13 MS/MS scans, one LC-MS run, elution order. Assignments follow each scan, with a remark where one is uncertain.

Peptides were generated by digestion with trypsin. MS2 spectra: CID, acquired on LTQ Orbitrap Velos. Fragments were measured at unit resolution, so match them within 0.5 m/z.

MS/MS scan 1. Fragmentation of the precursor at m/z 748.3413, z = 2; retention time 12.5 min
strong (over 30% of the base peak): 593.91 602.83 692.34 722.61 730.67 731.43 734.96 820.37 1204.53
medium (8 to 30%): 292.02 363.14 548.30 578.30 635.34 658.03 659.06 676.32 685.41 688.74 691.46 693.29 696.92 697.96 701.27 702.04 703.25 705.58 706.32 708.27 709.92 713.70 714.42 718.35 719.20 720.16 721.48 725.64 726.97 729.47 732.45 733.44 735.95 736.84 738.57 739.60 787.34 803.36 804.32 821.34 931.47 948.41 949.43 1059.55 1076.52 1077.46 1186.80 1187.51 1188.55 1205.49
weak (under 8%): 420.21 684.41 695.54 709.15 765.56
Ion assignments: 363.14 is y3 | 578.30 is y5 | 635.34 is y6 | 692.34 is y7 | 820.37 is y8 | 948.41 is y9 | 1076.52 is y10 | 1204.53 is y11 | 602.83 is y11++ | 292.02 is b2 | 420.21 is b3 | 548.30 is b4 | 676.32 is b5 | 804.32 is b6 | 803.36 is y8-NH3 | 1187.51 is y11-NH3 | 593.91 is y11-H2O++ | 787.34 is b6-NH3 | 739.60 is p-H2O++ | 693.29 is y7 iso1 | 821.34 is y8 iso1 | 949.43 is y9 iso1 | 1077.46 is y10 iso1 | 1188.55 is y11-NH3 iso1 | 1205.49 is y11 iso1
ID: YQQQQQGGSQSQ[Deamidated]K
Reliability: fairly confident, 85%
Also possible: YQQQQQGGSQ[Deamidated]SQK (doubtful, 10%)

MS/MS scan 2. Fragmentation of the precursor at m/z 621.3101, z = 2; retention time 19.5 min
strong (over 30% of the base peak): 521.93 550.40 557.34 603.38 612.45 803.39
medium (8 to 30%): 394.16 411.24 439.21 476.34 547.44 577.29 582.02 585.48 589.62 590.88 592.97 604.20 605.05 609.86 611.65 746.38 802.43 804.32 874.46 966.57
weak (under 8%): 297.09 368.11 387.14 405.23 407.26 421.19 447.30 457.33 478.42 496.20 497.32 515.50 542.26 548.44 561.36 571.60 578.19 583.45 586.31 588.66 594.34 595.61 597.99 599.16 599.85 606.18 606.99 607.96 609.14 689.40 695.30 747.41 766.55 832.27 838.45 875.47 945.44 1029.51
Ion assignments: 405.23 is y3 | 476.34 is y4 | 547.44 is y5 | 689.40 is y7 | 746.38 is y8 | 803.39 is y9 | 874.46 is y10 | 945.44 is y11 | 521.93 is y12++ | 550.40 is y13++ | 297.09 is b4 | 439.21 is b6 | 496.20 is b7 | 695.30 is b10 | 766.55 is b11 | 966.57 is b13 | 387.14 is y3-H2O | 421.19 is b6-H2O | 411.24 is a6 | 612.45 is p-H2O++ | 747.41 is y8 iso1 | 804.32 is y9 iso1 | 875.47 is y10 iso1
ID: AAGPAAGGAAAAEEK
Reliability: confident, 99%

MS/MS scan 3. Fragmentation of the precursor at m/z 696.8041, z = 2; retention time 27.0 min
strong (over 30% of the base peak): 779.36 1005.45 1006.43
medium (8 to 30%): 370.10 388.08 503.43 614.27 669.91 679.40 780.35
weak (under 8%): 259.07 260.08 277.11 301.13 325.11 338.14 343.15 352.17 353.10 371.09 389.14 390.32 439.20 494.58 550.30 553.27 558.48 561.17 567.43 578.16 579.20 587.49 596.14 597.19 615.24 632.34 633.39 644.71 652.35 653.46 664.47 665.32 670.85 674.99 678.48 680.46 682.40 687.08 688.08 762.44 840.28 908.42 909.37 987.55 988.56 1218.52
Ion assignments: 338.14 is y2 | 439.20 is y3 | 553.27 is y4 | 779.36 is y6 | 908.42 is y7 | 1005.45 is y8 | 503.43 is y8++ | 567.43 is y9++ | 653.46 is y11++ | 388.08 is b4 | 614.27 is b6 | 1218.52 is b11 | 370.10 is b4-H2O | 596.14 is b6-H2O | 389.14 is b4 iso1 | 615.24 is b6 iso1 | 780.35 is y6 iso1 | 909.37 is y7 iso1 | 1006.43 is y8 iso1
ID: SN[Deamidated]GQPEPENTYR
Reliability: fairly confident, 95%

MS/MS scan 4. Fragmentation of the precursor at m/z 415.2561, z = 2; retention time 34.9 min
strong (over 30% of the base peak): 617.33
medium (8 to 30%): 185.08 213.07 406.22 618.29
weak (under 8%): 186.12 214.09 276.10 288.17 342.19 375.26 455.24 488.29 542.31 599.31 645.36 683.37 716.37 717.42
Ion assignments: 276.10 is y2 | 375.26 is y3 | 488.29 is y4 | 617.33 is y5 | 716.37 is y6 | 213.07 is b2 | 342.19 is b3 | 455.24 is b4 | 683.37 is b6 | 599.31 is y5-H2O | 185.08 is a2 | 406.22 is p-H2O++ | 618.29 is y5 iso1 | 717.42 is y6 iso1
ID: LVQ[Deamidated]IVEK
Reliability: confident, 99%

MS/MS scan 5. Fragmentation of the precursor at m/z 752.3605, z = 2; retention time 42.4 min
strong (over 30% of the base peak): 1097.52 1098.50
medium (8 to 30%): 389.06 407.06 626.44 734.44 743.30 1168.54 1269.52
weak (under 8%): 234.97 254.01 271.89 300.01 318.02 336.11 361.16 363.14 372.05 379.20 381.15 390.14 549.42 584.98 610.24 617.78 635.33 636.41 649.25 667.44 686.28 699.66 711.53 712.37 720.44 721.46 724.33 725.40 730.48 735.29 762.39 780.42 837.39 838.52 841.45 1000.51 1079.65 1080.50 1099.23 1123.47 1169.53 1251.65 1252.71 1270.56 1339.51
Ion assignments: 381.15 is y3 | 610.24 is y5 | 724.33 is y6 | 837.39 is y7 | 1000.51 is y8 | 1097.52 is y9 | 549.42 is y9++ | 1168.54 is y10 | 1269.52 is y11 | 234.97 is b2 | 336.11 is b3 | 407.06 is b4 | 1123.47 is b10 | 363.14 is y3-H2O | 1080.50 is y9-NH3 | 626.44 is y11-H2O++ | 318.02 is b3-H2O | 389.06 is b4-H2O | 743.30 is p-H2O++ | 390.14 is b4-H2O iso1 | 725.40 is y6 iso1 | 838.52 is y7 iso1 | 1098.50 is y9 iso1 | 1169.53 is y10 iso1 | 1270.56 is y11 iso1
ID: SM[Oxidation]TAPYLNTQSFK
Reliability: confident, 99%

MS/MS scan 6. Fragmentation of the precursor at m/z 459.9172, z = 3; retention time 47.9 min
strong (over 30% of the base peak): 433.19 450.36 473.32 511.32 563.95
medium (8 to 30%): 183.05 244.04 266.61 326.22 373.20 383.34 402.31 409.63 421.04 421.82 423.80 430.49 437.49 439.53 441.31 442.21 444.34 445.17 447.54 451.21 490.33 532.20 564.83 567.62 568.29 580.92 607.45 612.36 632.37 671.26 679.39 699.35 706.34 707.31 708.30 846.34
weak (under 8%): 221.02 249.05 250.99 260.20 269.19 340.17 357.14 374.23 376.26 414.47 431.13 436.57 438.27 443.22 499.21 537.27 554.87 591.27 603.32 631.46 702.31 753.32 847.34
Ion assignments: 376.26 is y4 | 433.19 is y5 | 532.20 is y6 | 266.61 is y6++ | 679.39 is y7 | 511.32 is y10++ | 567.62 is y11++ | 632.37 is y12++ | 244.04 is b3 | 357.14 is b4 | 699.35 is b7 | 846.34 is b8 | 423.80 is b8++ | 473.32 is b9++ | 537.27 is b11++ | 563.95 is b12-H2O++ | 607.45 is b13-H2O++ | 847.34 is b8 iso1
ID: GGQ[Deamidated]LVDKFVGAASK
Reliability: confident, 98%

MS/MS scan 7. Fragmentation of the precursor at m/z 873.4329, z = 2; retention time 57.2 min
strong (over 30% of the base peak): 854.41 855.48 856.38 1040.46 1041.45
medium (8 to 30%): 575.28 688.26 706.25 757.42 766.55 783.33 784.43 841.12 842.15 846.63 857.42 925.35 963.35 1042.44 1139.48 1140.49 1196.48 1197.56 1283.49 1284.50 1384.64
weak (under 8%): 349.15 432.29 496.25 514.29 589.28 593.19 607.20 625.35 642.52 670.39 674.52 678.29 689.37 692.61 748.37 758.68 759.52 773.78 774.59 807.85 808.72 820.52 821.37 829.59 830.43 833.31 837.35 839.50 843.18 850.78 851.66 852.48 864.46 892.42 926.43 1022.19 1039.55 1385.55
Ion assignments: 349.15 is y3 | 496.25 is y4 | 625.35 is y5 | 783.33 is y7 | 854.41 is y8 | 925.35 is y9 | 1040.46 is y10 | 1139.48 is y11 | 1196.48 is y12 | 1283.49 is y13 | 1384.64 is y14 | 766.55 is y15++ | 706.25 is b7 | 821.37 is b8 | 892.42 is b9 | 963.35 is b10 | 837.35 is y8-NH3 | 757.42 is y15-H2O++ | 589.28 is b6-H2O | 688.26 is b7-H2O | 689.37 is b7-H2O iso1 | 784.43 is y7 iso1 | 926.43 is y9 iso1 | 1041.45 is y10 iso1 | 1140.49 is y11 iso1 | 1197.56 is y12 iso1 | 1284.50 is y13 iso1 | 1385.55 is y14 iso1
ID: ITFTSGVN[Deamidated]AASAEFTTK
Reliability: fairly confident, 95%

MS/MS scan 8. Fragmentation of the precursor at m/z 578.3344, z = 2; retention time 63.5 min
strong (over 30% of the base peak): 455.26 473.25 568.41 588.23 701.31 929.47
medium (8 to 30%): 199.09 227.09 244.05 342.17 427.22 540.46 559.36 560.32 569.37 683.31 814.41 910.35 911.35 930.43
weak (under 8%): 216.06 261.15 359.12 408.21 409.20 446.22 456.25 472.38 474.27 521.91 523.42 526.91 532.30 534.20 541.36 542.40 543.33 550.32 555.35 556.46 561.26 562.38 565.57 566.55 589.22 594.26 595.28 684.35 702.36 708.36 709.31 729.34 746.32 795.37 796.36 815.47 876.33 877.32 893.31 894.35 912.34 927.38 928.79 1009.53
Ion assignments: 473.25 is y4 | 588.23 is y5 | 701.31 is y6 | 814.41 is y7 | 929.47 is y8 | 227.09 is b2 | 342.17 is b3 | 455.26 is b4 | 568.41 is b5 | 1009.53 is b9 | 359.12 is y3-NH3 | 550.32 is b5-H2O | 199.09 is a2 | 427.22 is a4 | 683.31 is b6 or y6-H2O | 474.27 is y4 iso1 | 589.22 is y5 iso1 | 702.36 is y6 iso1 | 815.47 is y7 iso1 | 930.43 is y8 iso1
ID: LIDIIN[Deamidated]PTQK
Reliability: confident, 98%

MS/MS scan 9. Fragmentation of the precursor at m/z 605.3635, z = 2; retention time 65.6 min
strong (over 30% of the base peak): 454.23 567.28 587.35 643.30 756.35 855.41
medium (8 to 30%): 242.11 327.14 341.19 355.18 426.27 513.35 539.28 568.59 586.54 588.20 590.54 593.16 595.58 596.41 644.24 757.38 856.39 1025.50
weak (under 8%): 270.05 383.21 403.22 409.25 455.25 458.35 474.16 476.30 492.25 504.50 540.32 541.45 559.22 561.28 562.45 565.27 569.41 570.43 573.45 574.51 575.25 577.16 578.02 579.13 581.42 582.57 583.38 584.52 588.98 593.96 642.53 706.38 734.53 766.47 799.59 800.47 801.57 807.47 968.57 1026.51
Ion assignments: 643.30 is y6 | 756.35 is y7 | 855.41 is y8 | 968.57 is y9 | 1025.50 is y10 | 513.35 is y10++ | 242.11 is b3 | 355.18 is b4 | 454.23 is b5 | 567.28 is b6 | 327.14 is a4 | 426.27 is a5 | 539.28 is a6 | 596.41 is p-H2O++ | 455.25 is b5 iso1 | 644.24 is y6 iso1 | 757.38 is y7 iso1 | 856.39 is y8 iso1 | 1026.51 is y10 iso1
ID: AIGLVLPNLN[Deamidated]GK
Reliability: tentative, 45%
Also possible: AIGLVVPELNGK (doubtful, 35%); AIGLVLPN[Deamidated]LNGK (doubtful, 20%)

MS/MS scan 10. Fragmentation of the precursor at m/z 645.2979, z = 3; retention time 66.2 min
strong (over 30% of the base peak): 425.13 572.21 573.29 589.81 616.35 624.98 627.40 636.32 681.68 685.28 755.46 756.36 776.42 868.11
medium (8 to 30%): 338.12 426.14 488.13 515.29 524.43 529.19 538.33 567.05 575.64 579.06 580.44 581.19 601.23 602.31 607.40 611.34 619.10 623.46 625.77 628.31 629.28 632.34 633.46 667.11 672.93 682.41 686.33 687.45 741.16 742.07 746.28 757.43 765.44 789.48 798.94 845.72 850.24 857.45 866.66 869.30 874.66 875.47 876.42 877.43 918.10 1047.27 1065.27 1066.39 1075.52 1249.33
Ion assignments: 338.12 is y2 | 425.13 is y3 | 572.21 is y4 | 685.28 is y5 | 756.36 is y6 | 607.40 is y10++ | 765.44 is y14++ | 866.66 is y16++ | 850.24 is b9 | 1065.27 is b11 | 589.81 is b12++ | 624.98 is b13++ | 681.68 is b14++ | 755.46 is b15++ | 798.94 is b16++ | 488.13 is b5-H2O | 1047.27 is b11-H2O | 616.35 is b13-H2O++ | 672.93 is b14-H2O++ | 746.28 is b15-H2O++ | 426.14 is y3 iso1 | 573.29 is y4 iso1 | 757.43 is y6 iso1 | 1066.39 is b11 iso1
ID: SN[Deamidated]SDTGSAESQIALFSYR
Reliability: fairly confident, 95%

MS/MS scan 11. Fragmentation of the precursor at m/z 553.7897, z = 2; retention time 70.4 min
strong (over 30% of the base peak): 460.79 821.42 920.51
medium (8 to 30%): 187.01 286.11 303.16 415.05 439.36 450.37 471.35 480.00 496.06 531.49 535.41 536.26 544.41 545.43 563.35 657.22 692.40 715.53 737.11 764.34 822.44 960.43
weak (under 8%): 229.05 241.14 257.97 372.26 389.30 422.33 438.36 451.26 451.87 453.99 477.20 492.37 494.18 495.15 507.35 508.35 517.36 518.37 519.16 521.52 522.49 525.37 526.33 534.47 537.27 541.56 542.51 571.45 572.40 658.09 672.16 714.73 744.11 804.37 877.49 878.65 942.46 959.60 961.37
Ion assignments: 303.16 is y3 | 450.37 is y4 | 563.35 is y5 | 692.40 is y6 | 821.42 is y7 | 920.51 is y8 | 460.79 is y8++ | 187.01 is b2 | 286.11 is b3 | 415.05 is b4 | 657.22 is b6 | 960.43 is b9 | 229.05 is y2-NH3 | 942.46 is b9-H2O | 451.26 is y4 iso1 | 658.09 is b6 iso1 | 822.44 is y7 iso1 | 961.37 is b9 iso1
ID: N[Deamidated]AVEEIFGVK
Reliability: confident, 99%

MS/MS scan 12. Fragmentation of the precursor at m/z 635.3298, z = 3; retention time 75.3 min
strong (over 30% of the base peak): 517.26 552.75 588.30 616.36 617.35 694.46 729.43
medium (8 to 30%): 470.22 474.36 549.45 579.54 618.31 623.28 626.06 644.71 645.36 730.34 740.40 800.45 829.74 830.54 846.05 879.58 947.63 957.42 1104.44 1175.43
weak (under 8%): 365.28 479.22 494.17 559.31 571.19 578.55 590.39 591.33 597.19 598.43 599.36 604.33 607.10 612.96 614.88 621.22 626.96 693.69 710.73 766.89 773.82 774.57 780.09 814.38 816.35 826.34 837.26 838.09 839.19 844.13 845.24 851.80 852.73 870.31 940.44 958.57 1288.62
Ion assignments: 517.26 is y5 | 616.36 is y6 | 729.43 is y7 | 365.28 is y7++ | 800.45 is y8 | 947.63 is y9 | 474.36 is y9++ | 846.05 is y17++ | 957.42 is b10 | 479.22 is b10++ | 1104.44 is b11 | 552.75 is b11++ | 1175.43 is b12 | 588.30 is b12++ | 1288.62 is b13 | 644.71 is b13++ | 694.46 is b14++ | 829.74 is b17++ | 879.58 is b18++ | 599.36 is y6-NH3 | 826.34 is b9-H2O | 470.22 is b10-H2O++ | 617.35 is y6 iso1 | 730.34 is y7 iso1 | 958.57 is b10 iso1
ID: NVGQGGDDTLFALVN[Deamidated]GVVK
Reliability: leaning, 80%

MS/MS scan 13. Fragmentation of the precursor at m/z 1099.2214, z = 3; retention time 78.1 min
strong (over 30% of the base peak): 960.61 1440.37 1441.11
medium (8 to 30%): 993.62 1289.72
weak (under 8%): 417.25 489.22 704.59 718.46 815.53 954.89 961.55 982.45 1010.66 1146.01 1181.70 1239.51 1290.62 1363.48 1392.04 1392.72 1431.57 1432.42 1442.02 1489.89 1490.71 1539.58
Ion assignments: 1181.70 is y23++ | 1239.51 is y24++ | 1289.72 is y25++ | 1363.48 is y26++ | 1392.04 is y27++ | 1440.37 is y28++ | 960.61 is y28+++ | 1489.89 is y29++ | 993.62 is y29+++ | 417.25 is b4 | 718.46 is b7
ID: AFVVPGFTDADGVGYVAQGEGVLTVIEN[Deamidated]GEKR
Reliability: leaning, 70%
Also possible: AFVVPGFTDADGVGYVAQ[Deamidated]GEGVLTVIENGEKR (doubtful, 5%)